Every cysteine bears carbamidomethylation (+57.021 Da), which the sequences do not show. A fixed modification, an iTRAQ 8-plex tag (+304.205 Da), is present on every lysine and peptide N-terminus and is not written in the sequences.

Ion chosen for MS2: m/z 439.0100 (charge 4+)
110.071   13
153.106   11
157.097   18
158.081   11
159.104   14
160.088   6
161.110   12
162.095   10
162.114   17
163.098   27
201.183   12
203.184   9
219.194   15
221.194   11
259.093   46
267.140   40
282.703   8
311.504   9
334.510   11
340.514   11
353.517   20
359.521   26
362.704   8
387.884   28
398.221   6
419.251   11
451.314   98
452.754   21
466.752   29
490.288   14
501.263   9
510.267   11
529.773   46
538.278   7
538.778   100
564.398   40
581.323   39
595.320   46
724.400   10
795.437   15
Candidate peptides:
  NAPHAHSGLLK (prob. 99%)
Mods: only the fixed ones
Monoisotopic mass: 1752.0256 Da
Intensity explained: 57%
Backbone bonds with an ion: 9 of 10
Observed mass: 1752.011 Da
Order not fixed by the main ion series: P3-H4
Peak annotations:
110.071   13 imm(H)
153.106   11 unassigned
157.097   18 unassigned
158.081   11 unassigned
159.104   14 unassigned
160.088   6 unassigned
161.110   12 unassigned
162.095   10 unassigned
162.114   17 unassigned
163.098   27 unassigned
201.183   12 unassigned
203.184   9 unassigned
219.194   15 unassigned
221.194   11 unassigned
259.093   46 unassigned
267.140   40 unassigned
282.703   8 y(2)^2+
311.504   9 b(6)^3+
334.510   11 unassigned
340.514   11 b(7)^3+
353.517   20 unassigned
359.521   26 b(8)^3+
362.704   8 b(4)^2+
387.884   28 unassigned
398.221   6 b(5)^2+
419.251   11 b(1)
451.314   98 y(1)
452.754   21 unassigned
466.752   29 b(6)^2+
490.288   14 b(2)
501.263   9 b(7)-18^2+
510.267   11 b(7)^2+
529.773   46 b(8)-18^2+
538.278   7 unassigned
538.778   100 b(8)^2+
564.398   40 y(2)
581.323   39 unassigned
595.320   46 b(9)^2+
724.400   10 b(4)
795.437   15 b(5)

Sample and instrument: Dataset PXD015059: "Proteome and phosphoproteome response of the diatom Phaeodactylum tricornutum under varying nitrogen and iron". The sample under study is from Phaeodactylum tricornutum. Experimental condition: material: cells; fraction: fraction 1. Run on LTQ Orbitrap Velos.